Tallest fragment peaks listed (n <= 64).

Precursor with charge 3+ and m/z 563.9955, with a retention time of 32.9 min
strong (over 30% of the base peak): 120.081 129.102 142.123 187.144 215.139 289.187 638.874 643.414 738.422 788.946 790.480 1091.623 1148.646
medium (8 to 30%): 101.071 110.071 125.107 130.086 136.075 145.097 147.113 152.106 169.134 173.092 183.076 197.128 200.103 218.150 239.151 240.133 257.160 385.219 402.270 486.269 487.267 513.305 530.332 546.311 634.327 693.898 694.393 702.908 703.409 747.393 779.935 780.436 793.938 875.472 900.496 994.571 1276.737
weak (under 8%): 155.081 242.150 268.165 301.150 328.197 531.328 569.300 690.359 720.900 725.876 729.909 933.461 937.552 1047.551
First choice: LTAQKGPGFFLQIAAK
Confidence: 0.99
Could also be: none in contention
PTMs: none; Formula: C80H128N20O20; Theoretical neutral mass: 1688.9614 Da; Bond coverage: 15 of 15; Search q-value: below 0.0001; From protein: starch synthase (Amuc_1869, B2UN72); Protein positions: 265-280; Organism: Akkermansia muciniphila
Fragment matches:
1148.646 y11
788.946 y15++
638.874 y12++
129.102 y1-H2O
187.144 a2
738.422 y14++
120.081 imm. F
1091.623 y10
643.414 y6
215.139 b2
289.187 y3
790.480 y7
530.332 y5
694.393 y13-NH3++
1276.737 y12
101.071 imm. Q
200.103 AQ internal
402.270 y4
147.113 y1
218.150 y2
197.128 b2-H2O
145.097 y3++
385.219 AQKG internal
173.092 TA internal
994.571 y9
513.305 y5-NH3
703.409 y13++ M+1
130.086 y1-NH3
702.908 y13++
780.436 y15-NH3++
900.496 b9
257.160 QK internal
546.311 y10++
779.935 y15-H2O++
1047.551 b10
729.909 y14-NH3++
937.552 y8
242.150 LQ internal
268.165 b3-H2O
328.197 AQK internal
301.150 TAQ internal
690.359 PGFFLQ internal
155.081 GP internal

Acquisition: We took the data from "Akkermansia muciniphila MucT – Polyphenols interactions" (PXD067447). Sample origin: Akkermansia muciniphila ATCC BAA-835. Sample details: strain: MucT (ATCC BAA-835); material: cells; medium: basal medium; treatment: vehicle control; time: 12 h. Enzymatic digestion was performed using trypsin. Peptides were fragmented with HCD and the spectra were recorded on Orbitrap Exploris 480.